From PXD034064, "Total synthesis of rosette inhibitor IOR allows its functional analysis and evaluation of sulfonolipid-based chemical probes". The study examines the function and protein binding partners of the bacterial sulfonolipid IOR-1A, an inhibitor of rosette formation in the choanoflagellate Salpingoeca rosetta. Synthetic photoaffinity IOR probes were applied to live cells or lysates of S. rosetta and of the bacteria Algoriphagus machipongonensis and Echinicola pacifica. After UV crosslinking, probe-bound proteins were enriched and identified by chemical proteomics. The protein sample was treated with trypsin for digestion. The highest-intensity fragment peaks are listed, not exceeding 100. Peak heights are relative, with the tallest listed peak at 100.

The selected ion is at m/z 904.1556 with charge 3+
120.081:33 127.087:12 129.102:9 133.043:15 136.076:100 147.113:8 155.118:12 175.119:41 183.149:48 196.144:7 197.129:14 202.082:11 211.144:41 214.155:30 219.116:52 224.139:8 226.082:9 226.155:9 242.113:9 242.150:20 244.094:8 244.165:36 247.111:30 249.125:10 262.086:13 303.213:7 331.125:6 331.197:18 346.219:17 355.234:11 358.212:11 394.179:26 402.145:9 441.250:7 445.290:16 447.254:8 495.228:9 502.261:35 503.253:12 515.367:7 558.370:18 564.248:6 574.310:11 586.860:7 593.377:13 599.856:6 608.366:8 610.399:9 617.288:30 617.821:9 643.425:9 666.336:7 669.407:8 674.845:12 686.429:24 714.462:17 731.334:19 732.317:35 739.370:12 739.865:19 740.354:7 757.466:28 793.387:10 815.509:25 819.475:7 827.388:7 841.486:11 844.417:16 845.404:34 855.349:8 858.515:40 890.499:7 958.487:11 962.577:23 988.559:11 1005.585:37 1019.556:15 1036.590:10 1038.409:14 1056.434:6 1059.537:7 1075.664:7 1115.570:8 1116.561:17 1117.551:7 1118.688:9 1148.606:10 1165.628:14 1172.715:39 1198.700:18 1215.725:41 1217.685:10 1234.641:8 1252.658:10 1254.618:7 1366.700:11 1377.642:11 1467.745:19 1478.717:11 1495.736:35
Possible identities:
  QLLVRPEAEESNEPLFTAQLVK[Carbamyl]R - probable
Formula: C119H196N34O38
Matched intensity: 41%
Cleavages seen: 17 of 22
Protein's organism: Salpingoeca rosetta
Observed mass: 2709.445 Da
Order taken from the database: Q1-L2, V4-R5, P6-E9
Identified fragments: 120.081 imm F; 175.119 y1; 214.155 a2; 224.139 b2-H2O; 242.150 b2; 331.125 int ESN; 346.219 y2; 355.234 b3; 358.212 int PLF; 445.290 y3; 558.370 y4; 574.310 b10-H2O++; 593.377 b5-NH3; 599.856 y10-NH3++; 608.366 y10++; 610.399 b5; 617.821 b11-H2O++; 669.407 y5-NH3; 674.845 b12-H2O++; 686.429 y5; 739.370 b13-H2O++; 739.865 b13-NH3++; 757.466 y6; 819.475 b7-NH3; 841.486 y7-NH3; 858.515 y7; 890.499 b8-NH3; 988.559 y8-NH3; 1005.585 y8; 1019.556 b9-NH3; 1036.590 b9; 1118.688 y9; 1148.606 b10-NH3; 1165.628 b10; 1198.700 y10-NH3; 1215.725 y10; 1234.641 b11-H2O; 1252.658 b11; 1366.700 b12; 1467.745 a13; 1478.717 b13-NH3; 1495.736 b13